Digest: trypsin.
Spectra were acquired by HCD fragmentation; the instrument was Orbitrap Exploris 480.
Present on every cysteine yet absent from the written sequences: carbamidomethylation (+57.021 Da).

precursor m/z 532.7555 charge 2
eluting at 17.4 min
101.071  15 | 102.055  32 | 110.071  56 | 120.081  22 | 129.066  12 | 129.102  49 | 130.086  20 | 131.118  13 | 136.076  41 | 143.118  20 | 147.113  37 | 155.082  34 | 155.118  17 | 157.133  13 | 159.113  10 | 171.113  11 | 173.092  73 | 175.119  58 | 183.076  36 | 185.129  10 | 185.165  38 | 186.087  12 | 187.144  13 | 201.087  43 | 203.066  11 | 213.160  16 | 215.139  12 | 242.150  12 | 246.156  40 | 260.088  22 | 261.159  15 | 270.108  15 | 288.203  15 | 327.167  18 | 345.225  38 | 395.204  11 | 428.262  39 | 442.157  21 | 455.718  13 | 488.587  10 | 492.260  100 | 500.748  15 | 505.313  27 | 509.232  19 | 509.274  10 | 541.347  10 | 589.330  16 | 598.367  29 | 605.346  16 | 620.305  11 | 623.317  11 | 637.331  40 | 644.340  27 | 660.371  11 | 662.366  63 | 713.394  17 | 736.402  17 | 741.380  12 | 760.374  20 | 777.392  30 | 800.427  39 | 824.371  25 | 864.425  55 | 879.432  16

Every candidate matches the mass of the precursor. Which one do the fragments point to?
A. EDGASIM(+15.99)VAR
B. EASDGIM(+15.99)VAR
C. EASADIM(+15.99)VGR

B fits best. Series b and y, matched ions: 5 for A, 9 for B and 4 for C.

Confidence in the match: 99%
Ions assigned:
175.119: y1
246.156: y2
345.225: y3
492.260: y4
605.346: y5
662.366: y6
777.392: y7
864.425: y8
201.087: b2
428.262: y4-CH4SO
541.347: y5-CH4SO
598.367: y6-CH4SO
713.394: y7-CH4SO
800.427: y8-CH4SO
183.076: b2-H2O
270.108: b3-H2O
442.157: b5-H2O
102.055: a1
173.092: a2
260.088: internal SDG